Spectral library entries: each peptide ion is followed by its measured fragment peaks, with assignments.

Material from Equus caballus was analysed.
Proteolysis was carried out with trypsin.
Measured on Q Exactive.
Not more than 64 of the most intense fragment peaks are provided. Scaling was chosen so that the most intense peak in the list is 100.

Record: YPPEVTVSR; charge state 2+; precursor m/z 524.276
103.137: 1
108.044: 5
119.410: 1
127.086: 1
129.102: 2
136.075: 40 immonium Y
141.102: 1
175.118: 3 y1
178.053: 2
185.091: 1
185.525: 1
192.345: 1
199.107: 2 int PE-CO
210.025: 3
218.085: 1
227.102: 8 int PE
233.128: 36 a2
247.696: 1
261.122: 18 b2
262.150: 1 y2
262.339: 1
316.780: 1
324.155: 1 int PPE
326.170: 2 int PEV
344.192: 2 y3-NH3
394.217: 18 y7++
409.206: 3
442.744: 54 y8++
462.266: 5 y4
561.333: 13 y5
600.559: 1
690.374: 10 y6
730.949: 1
770.413: 2
787.429: 100 y7
788.366: 2
884.482: 2 y8
917.448: 1
Est. probability: 0.99